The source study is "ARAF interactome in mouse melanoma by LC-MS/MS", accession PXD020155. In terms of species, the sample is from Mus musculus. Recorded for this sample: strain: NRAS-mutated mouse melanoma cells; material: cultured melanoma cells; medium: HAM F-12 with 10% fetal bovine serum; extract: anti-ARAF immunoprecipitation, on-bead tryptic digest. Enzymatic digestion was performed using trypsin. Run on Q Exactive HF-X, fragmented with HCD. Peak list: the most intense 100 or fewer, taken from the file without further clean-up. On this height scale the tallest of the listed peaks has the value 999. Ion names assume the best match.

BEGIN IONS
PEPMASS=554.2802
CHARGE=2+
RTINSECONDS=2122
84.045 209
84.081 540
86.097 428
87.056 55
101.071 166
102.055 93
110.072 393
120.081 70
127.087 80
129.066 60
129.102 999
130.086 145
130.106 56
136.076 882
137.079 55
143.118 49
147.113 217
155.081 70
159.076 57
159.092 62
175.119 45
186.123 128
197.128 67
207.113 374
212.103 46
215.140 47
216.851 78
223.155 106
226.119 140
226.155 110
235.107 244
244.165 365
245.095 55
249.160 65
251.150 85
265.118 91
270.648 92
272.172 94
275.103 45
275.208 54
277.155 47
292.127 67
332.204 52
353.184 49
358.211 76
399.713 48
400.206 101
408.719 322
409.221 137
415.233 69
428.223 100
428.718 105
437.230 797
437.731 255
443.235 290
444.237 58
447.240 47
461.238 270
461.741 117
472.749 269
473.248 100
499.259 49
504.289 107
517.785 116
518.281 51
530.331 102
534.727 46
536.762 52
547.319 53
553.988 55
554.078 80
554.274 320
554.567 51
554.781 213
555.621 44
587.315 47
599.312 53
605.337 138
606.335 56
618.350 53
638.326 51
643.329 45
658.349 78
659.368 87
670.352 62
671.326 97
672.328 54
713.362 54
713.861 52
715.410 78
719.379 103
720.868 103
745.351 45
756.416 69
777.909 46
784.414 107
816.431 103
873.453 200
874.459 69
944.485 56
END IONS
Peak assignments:
y1 +K 147.113
y4 +NSR 504.289
y5 +T 605.337
y6 +N 719.379
y7 +P 816.431
y7²⁺ 408.719
y8 +G 873.453
y8²⁺ 437.230
y9 +A 944.485
y9²⁺ 472.749
b2 +YA 235.107
b3 +G 292.127
y1-H2O 129.102
y1-NH3 130.086
y7-H2O²⁺ 399.713
y7-NH3²⁺ 400.206
y8-H2O²⁺ 428.223
y8-NH3²⁺ 428.718
a2 207.113
internal-AGP 226.119
Imm-K-NH3 84.081
Imm-N 87.056
Imm-Y 136.076
y1-H2O iso1 130.106
Imm-Y iso1 137.079
y7²⁺ iso1 409.221
y8²⁺ iso1 437.731
y9²⁺ iso1 473.248
y5 iso1 606.335
y8 iso1 874.459
Possible peptides:
#1 YAGPNTNSRK - 99%
Modified residues: none
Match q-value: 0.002
Protein match: HECT domain E3 ubiquitin protein ligase 4 (Hectd4, E9Q2E4)
Organism: Mus musculus
Neutral mass: 1106.546 Da
Peptide ends: one end was not made by the enzyme
Order not fixed by the main ion series: N7-R9